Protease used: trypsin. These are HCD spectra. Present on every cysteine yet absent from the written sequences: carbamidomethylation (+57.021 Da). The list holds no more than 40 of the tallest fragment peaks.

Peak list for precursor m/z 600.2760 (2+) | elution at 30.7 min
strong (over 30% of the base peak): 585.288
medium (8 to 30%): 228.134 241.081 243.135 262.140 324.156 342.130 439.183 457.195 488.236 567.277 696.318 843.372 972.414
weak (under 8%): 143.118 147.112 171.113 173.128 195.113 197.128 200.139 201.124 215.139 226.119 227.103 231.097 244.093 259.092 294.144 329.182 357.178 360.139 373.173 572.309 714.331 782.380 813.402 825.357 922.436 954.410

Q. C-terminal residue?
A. Lysine, i.e. K.

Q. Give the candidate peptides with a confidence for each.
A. GGLEEEPPEDK, probability 99%

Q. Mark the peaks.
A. 143.118 (int. GL-CO), 147.112 (y1), 171.113 (int. GL), 195.113 (int. PP), 200.139 (a3), 215.139 (int. LE-CO), 227.103 (int. EP), 228.134 (b3), 231.097 (int. EE-CO), 241.081 (int. EE-H2O), 243.135 (int. LE), 259.092 (int. EE), 262.140 (y2), 324.156 (int. EPP), 329.182 (a4), 342.130 (int. PED), 357.178 (b4), 373.173 (y3-H2O), 439.183 (int. PPED), 488.236 (y4), 567.277 (y5-H2O), 585.288 (y5), 696.318 (y6-H2O), 714.331 (y6), 825.357 (y7-H2O), 843.372 (y7), 954.410 (y8-H2O), 972.414 (y8)

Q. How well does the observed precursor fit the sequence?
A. Theoretical m/z 600.2750; mass error +1.7 ppm.

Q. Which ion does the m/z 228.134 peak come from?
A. The peak at m/z 228.134 belongs to b3, i.e. the first 3 residues (GGL), charge 1+.

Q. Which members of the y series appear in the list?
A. y1, y2, y4, y5, y6, y7 and y8.

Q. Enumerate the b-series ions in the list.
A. b3 and b4.